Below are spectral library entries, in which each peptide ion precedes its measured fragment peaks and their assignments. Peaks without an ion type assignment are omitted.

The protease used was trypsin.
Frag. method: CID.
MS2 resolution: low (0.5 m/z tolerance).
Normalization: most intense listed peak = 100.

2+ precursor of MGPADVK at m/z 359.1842
129.08: 22 <y1-H2O> | 147.08: 11 <y1> | 161.02: 4 <a2> | 171.09: 5 <b2-H2O> | 189.05: 18 <b2> |
228.16: 16 <y2-H2O> | 265.28: 48 <y5^2+> | 432.29: 4 <y4> | 472.19: 57 <b5> | 473.22: 10 <b5 isotope> |
529.25: 61 <y5> | 530.25: 11 <y5 isotope> | 586.28: 100 <y6> | 587.27: 19 <y6 isotope>
Conf.: very high, 99%

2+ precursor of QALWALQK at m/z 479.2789
147.10: 6 <y1> | 159.08: 24 <immonium W> | 182.07: 19 <b2-H2O> | 200.11: 5 <b2> | 257.22: 21 <y2-H2O> |
258.22: 39 <y2-NH3> | 275.22: 24 <y2> | 295.21: 20 <b3-H2O> | 313.27: 17 <b3> | 323.44: 6 <y5^2+> |
388.30: 36 <y3> | 389.35: 5 <y3 isotope> | 459.39: 9 <y4> | 481.29: 7 <b4-H2O> | 482.30: 34 <b4-NH3> |
483.28: 9 <b4-NH3 isotope> | 552.28: 54 <b5-H2O> | 628.43: 7 <y5-NH3> | 645.44: 100 <y5> | 646.42: 20 <y5 isotope> |
665.40: 43 <b6-H2O> | 758.49: 72 <y6> | 759.50: 19 <y6 isotope> | 793.46: 35 <b7-H2O> | 811.53: 11 <b7>
Conf.: very high, 99%

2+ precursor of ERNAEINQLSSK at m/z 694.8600
234.14: 21 <y2> | 321.26: 60 <y3> | 434.27: 37 <y4> | 453.25: 17 <b4-H2O> | 471.26: 30 <b4> |
478.38: 39 <b8^2+> | 545.26: 21 <y5-NH3> | 562.20: 16 <y5> | 600.27: 100 <b5> | 601.26: 31 <b5 isotope> |
713.38: 63 <b6> | 714.31: 23 <b6 isotope> | 789.42: 63 <y7> | 790.44: 16 <y7 isotope> | 809.33: 16 <b7-H2O> |
827.39: 57 <b7> | 828.38: 21 <b7 isotope> | 918.45: 17 <y8> | 937.46: 33 <b8-H2O> | 955.45: 82 <b8> |
956.38: 36 <b8 isotope> | 1050.54: 24 <b9-H2O> | 1068.52: 86 <b9> | 1069.46: 39 <b9 isotope> | 1103.53: 31 <y10> |
1137.55: 32 <b10-H2O> | 1138.61: 19 <b10-H2O isotope> | 1155.55: 58 <b10> | 1156.64: 32 <b10 isotope> | 1224.52: 19 <b11-H2O> |
1242.53: 43 <b11> | 1243.59: 23 <b11 isotope>
Conf.: very high, 99%

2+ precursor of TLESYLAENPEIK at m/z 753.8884
486.34: 52 <y4> | 566.26: 9 <a5> | 583.36: 9 <y5-NH3> | 594.29: 12 <b5> | 600.29: 55 <y5> |
601.10: 8 <y5 isotope> | 760.38: 17 <b7-H2O> | 778.41: 13 <b7> | 800.46: 100 <y7> | 801.38: 11 <y7 isotope> |
889.43: 16 <b8-H2O> | 895.57: 9 <y8-H2O> | 907.43: 23 <b8> | 913.55: 79 <y8> | 914.58: 11 <y8 isotope> |
1003.51: 9 <b9-H2O> | 1004.48: 10 <b9-NH3> | 1021.48: 31 <b9> | 1076.55: 16 <y9> | 1163.65: 26 <y10> |
1164.69: 9 <y10 isotope> | 1292.67: 24 <y11> | 1360.70: 30 <b12>
Conf.: very high, 99%

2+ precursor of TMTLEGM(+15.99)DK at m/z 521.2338
205.13: 15 <a2> | 233.15: 18 <b2> | 262.20: 6 <y2> | 316.20: 5 <b3-H2O> | 334.24: 8 <b3> |
396.37: 27 <y7-H2O^2+> | 429.34: 13 <b4-H2O> | 430.33: 4 <b4-H2O isotope> | 558.24: 6 <b5-H2O> | 576.29: 5 <b5> |
577.26: 6 <y5-H2O> | 595.28: 40 <y5> | 596.28: 5 <y5 isotope> | 708.37: 31 <y6> | 709.37: 4 <y6 isotope> |
762.42: 6 <b7-H2O> | 791.37: 8 <y7-H2O> | 809.40: 100 <y7> | 810.41: 16 <y7 isotope>
Conf.: very high, 99%